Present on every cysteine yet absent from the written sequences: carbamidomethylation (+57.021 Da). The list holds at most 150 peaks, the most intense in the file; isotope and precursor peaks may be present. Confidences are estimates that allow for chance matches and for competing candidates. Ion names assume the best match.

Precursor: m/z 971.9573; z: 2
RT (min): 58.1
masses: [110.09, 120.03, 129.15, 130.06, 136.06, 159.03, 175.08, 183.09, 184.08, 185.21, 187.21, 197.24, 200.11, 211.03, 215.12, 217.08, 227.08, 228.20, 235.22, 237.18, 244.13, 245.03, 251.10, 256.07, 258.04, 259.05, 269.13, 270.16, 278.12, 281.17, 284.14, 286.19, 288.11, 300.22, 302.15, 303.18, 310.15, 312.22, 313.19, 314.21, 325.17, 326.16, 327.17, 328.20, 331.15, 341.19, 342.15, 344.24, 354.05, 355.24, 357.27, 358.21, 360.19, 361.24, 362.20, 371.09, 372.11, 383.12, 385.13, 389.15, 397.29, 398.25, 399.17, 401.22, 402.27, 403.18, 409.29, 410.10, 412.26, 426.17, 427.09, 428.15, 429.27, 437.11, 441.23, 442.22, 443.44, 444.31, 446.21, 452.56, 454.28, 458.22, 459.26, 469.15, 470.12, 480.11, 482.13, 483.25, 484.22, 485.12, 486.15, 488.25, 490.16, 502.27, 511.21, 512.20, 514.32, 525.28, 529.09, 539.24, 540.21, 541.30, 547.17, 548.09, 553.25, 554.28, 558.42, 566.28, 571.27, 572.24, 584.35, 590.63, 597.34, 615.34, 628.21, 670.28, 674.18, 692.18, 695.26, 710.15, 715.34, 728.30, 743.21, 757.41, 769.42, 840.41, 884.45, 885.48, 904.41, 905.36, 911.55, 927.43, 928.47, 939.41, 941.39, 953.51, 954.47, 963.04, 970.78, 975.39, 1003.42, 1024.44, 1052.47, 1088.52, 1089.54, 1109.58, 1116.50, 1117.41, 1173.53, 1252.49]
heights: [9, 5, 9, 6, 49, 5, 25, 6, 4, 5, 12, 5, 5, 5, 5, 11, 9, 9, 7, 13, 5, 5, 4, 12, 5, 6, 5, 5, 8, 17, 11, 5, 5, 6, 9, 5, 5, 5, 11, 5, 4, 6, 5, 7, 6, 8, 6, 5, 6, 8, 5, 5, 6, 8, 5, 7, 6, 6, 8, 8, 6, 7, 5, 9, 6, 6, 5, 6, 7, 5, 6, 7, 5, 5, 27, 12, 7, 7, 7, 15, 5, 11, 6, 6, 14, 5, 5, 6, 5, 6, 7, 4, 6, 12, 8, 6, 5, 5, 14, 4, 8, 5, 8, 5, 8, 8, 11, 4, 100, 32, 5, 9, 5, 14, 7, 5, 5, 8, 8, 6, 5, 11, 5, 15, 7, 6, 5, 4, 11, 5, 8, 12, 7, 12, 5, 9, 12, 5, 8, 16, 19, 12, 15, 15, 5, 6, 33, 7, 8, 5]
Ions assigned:
ion	m/z
y2 +YV	281.17
b2 +RL	270.16
b3 +A	341.19
b4 +E	470.12
b5 +T	571.27
b6 +G	628.21
b7 +E	757.41
b8 +M[Oxidation]	904.41
b9 +V	1003.42
b9(2+)	502.27
b10 +I	1116.50
b11 +G	1173.53
b5-H2O	553.25
b5-NH3	554.28
a1	129.15
a3	313.19
a10	1088.52
imm Y	136.06
b5 M+1	572.24
b8 M+1	905.36
b10 M+1	1117.41
ID: RLAETGEM[Oxidation]VIGSGEDTYV (prob. 99%)
PTMs: oxidation on M8
Intensity explained: 30%
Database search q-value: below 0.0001
Order not fixed by the main ion series: R1-L2, S12-T16, Y17-V18

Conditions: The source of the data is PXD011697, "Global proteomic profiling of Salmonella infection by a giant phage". The biological material was derived from Salmonella phage SPN3US. Conditions of this sample: material: cells; medium: M9CA medium with glucose. Digested with trypsin. Data were collected on Orbitrap Fusion Lumos. Low-resolution MS/MS; allow 0.5 m/z on fragment masses.